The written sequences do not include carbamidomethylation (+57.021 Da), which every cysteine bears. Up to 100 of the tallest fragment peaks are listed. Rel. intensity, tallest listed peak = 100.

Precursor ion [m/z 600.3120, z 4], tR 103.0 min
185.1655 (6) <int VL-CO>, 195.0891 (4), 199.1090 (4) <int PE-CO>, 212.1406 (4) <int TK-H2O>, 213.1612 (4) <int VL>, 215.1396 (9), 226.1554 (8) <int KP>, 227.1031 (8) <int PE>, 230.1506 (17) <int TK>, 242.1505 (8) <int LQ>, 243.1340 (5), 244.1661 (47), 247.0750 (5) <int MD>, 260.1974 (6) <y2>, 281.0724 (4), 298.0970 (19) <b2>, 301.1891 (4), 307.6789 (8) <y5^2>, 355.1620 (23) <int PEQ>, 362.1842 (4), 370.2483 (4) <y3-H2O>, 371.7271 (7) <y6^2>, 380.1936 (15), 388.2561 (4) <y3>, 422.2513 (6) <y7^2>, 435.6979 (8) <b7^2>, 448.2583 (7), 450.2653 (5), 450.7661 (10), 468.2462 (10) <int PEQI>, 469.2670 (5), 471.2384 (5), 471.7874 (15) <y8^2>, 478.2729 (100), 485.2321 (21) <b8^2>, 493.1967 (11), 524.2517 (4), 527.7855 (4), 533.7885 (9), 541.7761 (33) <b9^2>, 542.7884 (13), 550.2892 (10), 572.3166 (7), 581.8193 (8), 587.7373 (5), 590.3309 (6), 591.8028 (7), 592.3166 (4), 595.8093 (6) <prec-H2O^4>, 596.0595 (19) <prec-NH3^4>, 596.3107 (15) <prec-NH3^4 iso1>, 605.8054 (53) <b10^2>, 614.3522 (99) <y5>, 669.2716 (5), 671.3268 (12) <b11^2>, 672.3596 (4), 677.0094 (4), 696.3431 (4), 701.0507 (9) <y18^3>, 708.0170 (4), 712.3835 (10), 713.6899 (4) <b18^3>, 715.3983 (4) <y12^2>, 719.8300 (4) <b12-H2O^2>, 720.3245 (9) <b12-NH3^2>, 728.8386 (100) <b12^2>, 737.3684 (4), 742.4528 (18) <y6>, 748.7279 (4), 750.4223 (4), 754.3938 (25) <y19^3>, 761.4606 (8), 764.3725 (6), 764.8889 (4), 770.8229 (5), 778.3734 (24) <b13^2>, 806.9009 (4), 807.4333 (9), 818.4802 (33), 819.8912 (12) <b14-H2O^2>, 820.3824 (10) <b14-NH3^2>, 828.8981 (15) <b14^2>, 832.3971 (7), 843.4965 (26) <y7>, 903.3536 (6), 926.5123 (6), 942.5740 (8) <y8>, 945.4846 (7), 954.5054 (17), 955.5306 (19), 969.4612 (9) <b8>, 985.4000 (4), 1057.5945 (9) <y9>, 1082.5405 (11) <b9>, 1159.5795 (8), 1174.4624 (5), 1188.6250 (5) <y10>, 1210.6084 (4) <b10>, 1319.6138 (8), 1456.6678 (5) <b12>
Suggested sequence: HCSERLSVLQMDVTKPEQIK - very high
Modified residues: only the fixed ones
Elemental formula: C101H172N30O33S2
Calculated mass: 2397.2145 Da
Error: +1.9 ppm
Intensity explained: 59%
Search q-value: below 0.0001
Taxon: Mus musculus
Measured neutral mass: 2397.219 Da

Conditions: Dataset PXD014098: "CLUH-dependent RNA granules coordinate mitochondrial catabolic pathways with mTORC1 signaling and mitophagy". The material is from Mus musculus. Experimental condition: material: primary hepatocytes; genotype: liver-specific Cluh knockout. Proteins were cut into peptides with trypsin. Instrument: Q Exactive (fragmentation by HCD).